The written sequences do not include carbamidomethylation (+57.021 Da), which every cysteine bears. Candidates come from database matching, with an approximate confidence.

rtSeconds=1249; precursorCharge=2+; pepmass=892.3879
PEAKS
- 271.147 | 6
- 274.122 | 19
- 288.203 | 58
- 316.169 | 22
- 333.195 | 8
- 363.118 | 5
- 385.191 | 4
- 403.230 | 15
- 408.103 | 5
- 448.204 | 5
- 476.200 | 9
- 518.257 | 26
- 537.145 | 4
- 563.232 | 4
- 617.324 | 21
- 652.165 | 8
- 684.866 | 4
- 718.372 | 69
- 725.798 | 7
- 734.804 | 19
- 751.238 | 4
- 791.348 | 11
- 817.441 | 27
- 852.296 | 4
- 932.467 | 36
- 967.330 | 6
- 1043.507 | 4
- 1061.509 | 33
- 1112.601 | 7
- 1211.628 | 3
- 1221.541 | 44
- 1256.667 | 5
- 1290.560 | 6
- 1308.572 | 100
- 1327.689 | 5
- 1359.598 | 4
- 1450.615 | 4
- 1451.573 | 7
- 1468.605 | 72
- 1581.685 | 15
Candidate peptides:
* AMICSCEDVTVDDIR (99%)
Formula: C70H118N20O28S3
Calculated monoisotopic mass: 1782.7587 Da
Precursor error: +1.5 ppm
Intensity explained: 91%
Bond coverage: 12 of 14
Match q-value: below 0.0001
Observed mass: 1782.761 Da
Residues whose order the peaks leave open: A1-M2, I14-R15
Fragment assignments: y11 at 1308.57; y12 at 1468.61; y6 at 718.37; y2 at 288.20; y10 at 1221.54; y8 at 932.47; y9 at 1061.51; y7 at 817.44; y4 at 518.26; b3 at 316.17; y5 at 617.32; y12^2 at 734.80; int. IC at 274.12; y13 at 1581.69; y3 at 403.23; y13^2 at 791.35; b4 at 476.20; y12-H2O^2 at 725.80; y12-NH3 at 1451.57; y11-H2O at 1290.56; b8 at 967.33; int. CSC at 408.10; a4 at 448.20; int. CSCE at 537.15; b5 at 563.23; y9-H2O at 1043.51; b7 at 852.30

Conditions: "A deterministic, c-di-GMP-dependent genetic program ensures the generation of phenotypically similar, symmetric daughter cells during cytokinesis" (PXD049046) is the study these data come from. In terms of species, the sample is from Myxococcus xanthus. Recorded for this sample: material: cells; treatment: biotin 100 µM and cephalexin 35 µg/ml; time: 4 h; medium: 1% CTT liquid medium; extract: streptavidin enrichment of biotinylated proteins, on-bead tryptic digest. For digestion, trypsin was used. Acquisition details: instrument Orbitrap Exploris 480, fragmentation HCD.